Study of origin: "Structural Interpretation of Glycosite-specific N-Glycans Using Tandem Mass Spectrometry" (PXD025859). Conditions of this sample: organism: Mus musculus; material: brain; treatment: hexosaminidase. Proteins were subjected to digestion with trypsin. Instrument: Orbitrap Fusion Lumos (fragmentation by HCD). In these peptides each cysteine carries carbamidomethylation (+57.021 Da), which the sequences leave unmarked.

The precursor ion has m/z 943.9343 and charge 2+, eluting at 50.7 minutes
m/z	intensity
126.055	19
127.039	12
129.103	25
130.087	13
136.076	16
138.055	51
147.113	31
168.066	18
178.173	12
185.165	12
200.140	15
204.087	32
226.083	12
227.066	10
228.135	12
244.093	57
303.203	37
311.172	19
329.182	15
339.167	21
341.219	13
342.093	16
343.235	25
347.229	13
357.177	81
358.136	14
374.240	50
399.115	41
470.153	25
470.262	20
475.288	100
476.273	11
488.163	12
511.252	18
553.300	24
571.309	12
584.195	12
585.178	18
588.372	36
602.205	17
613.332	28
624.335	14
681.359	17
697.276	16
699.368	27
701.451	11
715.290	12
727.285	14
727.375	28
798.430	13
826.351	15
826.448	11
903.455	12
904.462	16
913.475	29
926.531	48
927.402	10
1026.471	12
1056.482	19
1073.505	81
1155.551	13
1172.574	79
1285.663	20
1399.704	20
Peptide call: EDDGANIVCSVNHESLK
Reliability: 99%
Chemical formula: C76H123N23O31S
Explained intensity: 43%
Bond coverage: 11 of 16
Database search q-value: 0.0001
Protein match: Cell adhesion molecule 3 (Cadm3, Q99N28)
Stretches of unproven order: E1-A5, S15-L16
Explained peaks: y1 147.113; y3 347.229; y4 476.273; y5 613.332; y6 727.375; y7 826.448; y8 913.475; y9 1073.505; y10 1172.574; y11 1285.663; y12 1399.704; b5 488.163; b6 602.205; b7 715.290; y1-18 129.103; y1-17 130.087; y9-17 1056.482; y10-17 1155.551; b2-18 227.066; b3-18 342.093; b4-18 399.115; b5-18 470.153; b6-18 584.195; b6-17 585.178; b7-18 697.276; internal DGA 244.093; internal DGAN 358.136